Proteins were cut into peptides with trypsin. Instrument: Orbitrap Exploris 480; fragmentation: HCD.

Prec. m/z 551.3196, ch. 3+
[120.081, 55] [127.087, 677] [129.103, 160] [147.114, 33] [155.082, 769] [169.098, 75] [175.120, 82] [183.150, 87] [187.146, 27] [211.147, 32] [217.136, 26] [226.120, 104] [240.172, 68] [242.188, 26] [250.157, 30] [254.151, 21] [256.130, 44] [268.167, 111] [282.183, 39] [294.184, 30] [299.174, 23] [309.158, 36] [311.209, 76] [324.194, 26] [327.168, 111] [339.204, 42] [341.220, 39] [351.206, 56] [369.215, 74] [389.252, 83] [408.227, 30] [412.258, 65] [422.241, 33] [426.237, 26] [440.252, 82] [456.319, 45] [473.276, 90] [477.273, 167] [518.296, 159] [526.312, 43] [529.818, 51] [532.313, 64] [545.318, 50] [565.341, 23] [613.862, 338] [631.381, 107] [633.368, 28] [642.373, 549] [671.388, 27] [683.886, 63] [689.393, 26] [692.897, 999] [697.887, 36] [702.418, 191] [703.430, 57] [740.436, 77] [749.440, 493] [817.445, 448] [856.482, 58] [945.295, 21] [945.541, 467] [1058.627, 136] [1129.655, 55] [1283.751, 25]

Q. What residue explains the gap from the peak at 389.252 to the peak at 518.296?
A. Delta = 129.044; match: glutamate (E) (residue mass 129.043).

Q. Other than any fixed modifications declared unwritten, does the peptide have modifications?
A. The answer is no.

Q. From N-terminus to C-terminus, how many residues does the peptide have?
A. Its length is 16 residues.

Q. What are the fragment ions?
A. 127.087 -> a2, 155.082 -> b2, 169.098 -> internal-PA, 175.120 -> y1, 183.150 -> internal-PL-CO, 211.147 -> internal-PL, 226.120 -> internal-GPA, 240.172 -> a3, 242.188 -> internal-IK, 250.157 -> b3-H2O, 256.130 -> internal-TGP, 268.167 -> b3, 282.183 -> internal-PAI, 327.168 -> internal-TGPA, 339.204 -> internal-GPAI, 341.220 -> a4, 351.206 -> b4-H2O, 369.215 -> b4, 389.252 -> y3, 408.227 -> b5-H2O, 426.237 -> b5, 473.276 -> y8^2, 518.296 -> y4, 529.818 -> y9^2, 532.313 -> y15^3, 545.318 -> parent-H2O^3, 565.341 -> y10^2, 613.862 -> y11^2, 631.381 -> y5, 633.368 -> y12-H2O^2, 642.373 -> y12^2, 683.886 -> y13-H2O^2, 692.897 -> y13^2, 702.418 -> y6, 740.436 -> y14-H2O^2, 749.440 -> y14^2, 817.445 -> y7, 945.541 -> y8, 1058.627 -> y9, 1129.655 -> y10

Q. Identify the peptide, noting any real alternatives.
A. GPLTGPAIKDALETLR [99%]